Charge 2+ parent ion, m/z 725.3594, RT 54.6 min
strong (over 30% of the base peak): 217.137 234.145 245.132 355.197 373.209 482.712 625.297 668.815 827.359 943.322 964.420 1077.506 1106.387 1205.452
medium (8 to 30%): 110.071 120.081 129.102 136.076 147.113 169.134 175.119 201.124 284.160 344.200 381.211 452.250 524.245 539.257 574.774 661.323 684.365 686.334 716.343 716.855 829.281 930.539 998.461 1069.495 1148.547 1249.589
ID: ISTAIHDMEAFSK (confidence 99%)
Modifications: none | Formula: C63H100N16O21S | Calculated monoisotopic mass: 1448.6970 Da | Precursor error: +5.0 ppm | Matched intensity: 60% | Bond coverage: 10 of 12 | Source protein: Deoxynucleoside triphosphate triphosphohydrolase SAMHD1 (Samhd1, D3Z898) | Organism: Rattus norvegicus | Measured neutral mass: 1448.704 Da | Stretches of unproven order: D7-E9
Peak annotations: {"y1": 147.113, "y2": 234.145, "y3": 381.211, "y4": 452.250, "y7": 827.359, "y8": 964.420, "y8^2+": 482.712, "y9": 1077.506, "y9^2+": 539.257, "y10": 1148.547, "y10^2+": 574.774, "y11": 1249.589, "y11^2+": 625.297, "y12^2+": 668.815, "b2": 201.124, "b4": 373.209, "b9": 998.461, "b10": 1069.495, "y1-H2O": 129.102, "b3-H2O": 284.160, "b4-H2O": 355.197, "immonium H": 110.071, "immonium F": 120.081}
Apparently also in the isolation window: LMVYNSESDSC[+45.9877]R (2+), giving y1 175.119, b2 245.132, b3 344.200, y7 829.281, y8 943.322, y9 1106.387, y10 1205.452

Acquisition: Biological source: Rattus norvegicus. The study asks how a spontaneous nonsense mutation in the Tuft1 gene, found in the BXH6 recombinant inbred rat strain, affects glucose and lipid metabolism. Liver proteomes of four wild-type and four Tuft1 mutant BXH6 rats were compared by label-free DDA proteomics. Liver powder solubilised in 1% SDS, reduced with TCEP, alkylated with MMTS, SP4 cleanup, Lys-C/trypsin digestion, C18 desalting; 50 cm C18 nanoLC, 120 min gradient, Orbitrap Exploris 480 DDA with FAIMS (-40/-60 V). Conditions of this sample: strain: BXH6 recombinant inbred; material: liver; genotype: Tuft1 nonsense mutant. The digesting enzyme was trypsin. Peptides were fragmented with HCD and the spectra were recorded on Orbitrap Exploris 480.